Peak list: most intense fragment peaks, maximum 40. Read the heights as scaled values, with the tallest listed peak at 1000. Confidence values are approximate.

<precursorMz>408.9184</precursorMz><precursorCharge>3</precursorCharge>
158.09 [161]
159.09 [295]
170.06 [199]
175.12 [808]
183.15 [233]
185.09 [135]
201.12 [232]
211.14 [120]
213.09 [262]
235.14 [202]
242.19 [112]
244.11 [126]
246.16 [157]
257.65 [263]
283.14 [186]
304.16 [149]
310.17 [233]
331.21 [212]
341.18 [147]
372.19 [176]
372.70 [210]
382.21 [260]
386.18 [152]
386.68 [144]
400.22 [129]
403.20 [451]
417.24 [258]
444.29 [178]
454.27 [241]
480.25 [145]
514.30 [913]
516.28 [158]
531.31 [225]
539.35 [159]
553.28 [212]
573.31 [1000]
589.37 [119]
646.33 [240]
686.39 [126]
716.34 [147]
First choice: LKSPLIGINNR (99%)
Mods: none
Elemental formula: C54H97N17O15
Theoretical neutral mass: 1223.7350 Da
Error: -1.3 ppm
Explained intensity: 32%
Cleavages seen: 6 of 10
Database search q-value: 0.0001
Organism: Ruegeria pomeroyi
Neutral mass: 1223.733 Da
Residues the ladder does not order: L1-K2, S3-L5
Marked peaks:
158.09 [161] = y1-17
159.09 [295] = ?
170.06 [199] = ?
175.12 [808] = y1
183.15 [233] = ?
185.09 [135] = ?
201.12 [232] = ?
211.14 [120] = ?
213.09 [262] = ?
235.14 [202] = ?
242.19 [112] = b2
244.11 [126] = ?
246.16 [157] = ?
257.65 [263] = ?
283.14 [186] = ?
304.16 [149] = ?
310.17 [233] = ?
331.21 [212] = ?
341.18 [147] = ?
372.19 [176] = ?
372.70 [210] = ?
382.21 [260] = ?
386.18 [152] = y3-17
386.68 [144] = ?
400.22 [129] = ?
403.20 [451] = y3
417.24 [258] = ?
444.29 [178] = ?
454.27 [241] = ?
480.25 [145] = ?
514.30 [913] = ?
516.28 [158] = y4
531.31 [225] = ?
539.35 [159] = b5
553.28 [212] = ?
573.31 [1000] = y5
589.37 [119] = ?
646.33 [240] = ?
686.39 [126] = y6
716.34 [147] = ?

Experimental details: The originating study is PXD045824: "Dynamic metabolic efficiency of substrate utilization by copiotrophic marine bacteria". Organisms in this study: Alteromonas macleodii and Ruegeria pomeroyi DSS-3. Recorded for this sample: strain: DSS-3; material: cells; medium: acetate. Digestion of the proteins employed trypsin. Measurements were performed with Orbitrap Fusion as the instrument.